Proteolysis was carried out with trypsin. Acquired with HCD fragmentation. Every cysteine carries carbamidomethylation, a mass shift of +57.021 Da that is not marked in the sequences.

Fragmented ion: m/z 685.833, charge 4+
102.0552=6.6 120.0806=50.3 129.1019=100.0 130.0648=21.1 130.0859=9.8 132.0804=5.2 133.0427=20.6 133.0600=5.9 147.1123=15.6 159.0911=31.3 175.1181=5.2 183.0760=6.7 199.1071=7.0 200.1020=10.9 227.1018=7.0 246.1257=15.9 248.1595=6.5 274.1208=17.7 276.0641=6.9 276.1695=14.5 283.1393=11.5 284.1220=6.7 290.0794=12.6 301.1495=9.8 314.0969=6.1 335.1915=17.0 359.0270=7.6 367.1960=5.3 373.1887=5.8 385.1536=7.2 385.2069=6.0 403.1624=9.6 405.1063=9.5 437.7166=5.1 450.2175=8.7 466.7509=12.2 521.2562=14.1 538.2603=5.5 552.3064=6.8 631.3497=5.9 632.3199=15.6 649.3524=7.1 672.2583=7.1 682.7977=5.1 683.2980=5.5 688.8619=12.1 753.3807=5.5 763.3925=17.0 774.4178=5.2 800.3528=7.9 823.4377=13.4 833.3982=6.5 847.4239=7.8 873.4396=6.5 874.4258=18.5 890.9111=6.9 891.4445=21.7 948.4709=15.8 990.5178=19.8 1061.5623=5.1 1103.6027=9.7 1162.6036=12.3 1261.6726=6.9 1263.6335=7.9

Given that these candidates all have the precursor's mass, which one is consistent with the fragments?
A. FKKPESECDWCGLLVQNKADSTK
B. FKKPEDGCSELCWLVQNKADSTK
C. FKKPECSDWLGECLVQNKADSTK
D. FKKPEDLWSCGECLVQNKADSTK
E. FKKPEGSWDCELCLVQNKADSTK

The peptide is FKKPEGSWDCELCLVQNKADSTK (E). Ion types: b and y; matched: 12 for A, 12 for B, 14 for C, 14 for D and 21 for E.

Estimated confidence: very strong
Peak assignments: 102.0552 is E immonium | 120.0806 is F immonium | 129.1019 is y1-H2O+ | 130.0859 is y1-NH3+ | 133.0427 is C(cam) immonium | 147.1123 is y1+ | 159.0911 is W immonium | 199.1071 is internal PE-CO | 227.1018 is internal PE | 246.1257 is internal LC-CO | 248.1595 is y2+ | 274.1208 is internal LC | 276.0641 is internal DC | 276.1695 is b2+ | 284.1220 is internal PEG | 290.0794 is internal CE | 335.1915 is y3+ | 373.1887 is internal CLV | 385.1536 is internal CEL-H2O | 403.1624 is internal CEL | 405.1063 is internal DCE | 437.7166 is y8-NH3++ | 450.2175 is y4+ | 521.2562 is y5+ | 538.2603 is b9++ | 552.3064 is y10++ | 632.3199 is y11++ | 649.3524 is y6+ | 672.2583 is internal PEGSWD | 682.7977 is b11++ | 683.2980 is b11++ iso1 | 688.8619 is y12++ | 753.3807 is y13++ | 763.3925 is y7+ | 774.4178 is b7+ | 833.3982 is y14++ | 873.4396 is y8-H2O+ | 874.4258 is y8-NH3+ | 890.9111 is y15++ | 891.4445 is y8+ | 990.5178 is y9+ | 1103.6027 is y10+ | 1263.6335 is y11+